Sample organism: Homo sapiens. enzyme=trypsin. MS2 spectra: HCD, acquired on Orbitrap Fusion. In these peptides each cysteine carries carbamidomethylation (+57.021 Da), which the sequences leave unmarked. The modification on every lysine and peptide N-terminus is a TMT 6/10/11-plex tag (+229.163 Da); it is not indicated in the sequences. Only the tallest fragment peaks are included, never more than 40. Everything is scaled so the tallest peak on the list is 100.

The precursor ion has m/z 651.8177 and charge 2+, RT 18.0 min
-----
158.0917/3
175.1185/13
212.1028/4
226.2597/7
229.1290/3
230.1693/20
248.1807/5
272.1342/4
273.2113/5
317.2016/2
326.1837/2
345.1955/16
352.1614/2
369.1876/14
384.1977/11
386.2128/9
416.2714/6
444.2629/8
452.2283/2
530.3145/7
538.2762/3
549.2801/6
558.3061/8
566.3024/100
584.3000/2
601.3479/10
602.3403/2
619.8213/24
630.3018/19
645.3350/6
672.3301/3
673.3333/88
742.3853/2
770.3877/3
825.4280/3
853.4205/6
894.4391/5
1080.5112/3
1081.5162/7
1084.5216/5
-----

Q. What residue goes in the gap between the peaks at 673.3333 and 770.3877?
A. The spacing of 97.0544 matches proline (P), whose residue mass is 97.0528.

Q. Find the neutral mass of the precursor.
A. 1301.621 Da. Working: subtract the proton mass 1.00728 from the m/z, then multiply by 2.

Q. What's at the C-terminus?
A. Arginine (R).

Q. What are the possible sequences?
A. DVNDPM[Oxidation]PNR
Match probability: 99%

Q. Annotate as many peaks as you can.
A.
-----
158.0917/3 y1-NH3
175.1185/13 y1
212.1028/4 int(PN)
226.2597/7 none
229.1290/3 none
230.1693/20 whole tag
248.1807/5 none
272.1342/4 y2-NH3
273.2113/5 none
317.2016/2 a1
326.1837/2 none
345.1955/16 b1
352.1614/2 none
369.1876/14 y3-NH3
384.1977/11 none
386.2128/9 y3
416.2714/6 a2
444.2629/8 b2
452.2283/2 none
530.3145/7 a3
538.2762/3 none
549.2801/6 none
558.3061/8 b3
566.3024/100 y5-CH4SO
584.3000/2 none
601.3479/10 none
602.3403/2 none
619.8213/24 precursor-CH4SO^2
630.3018/19 y5
645.3350/6 a4
672.3301/3 none
673.3333/88 b4
742.3853/2 a5
770.3877/3 b5
825.4280/3 none
853.4205/6 b6-CH4SO
894.4391/5 y8-CH4SO
1080.5112/3 none
1081.5162/7 none
1084.5216/5 none
-----

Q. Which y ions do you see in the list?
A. y1, y3 and y5.

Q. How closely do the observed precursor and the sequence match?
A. With a calculated m/z of 651.8191, the error comes to -2.2 ppm.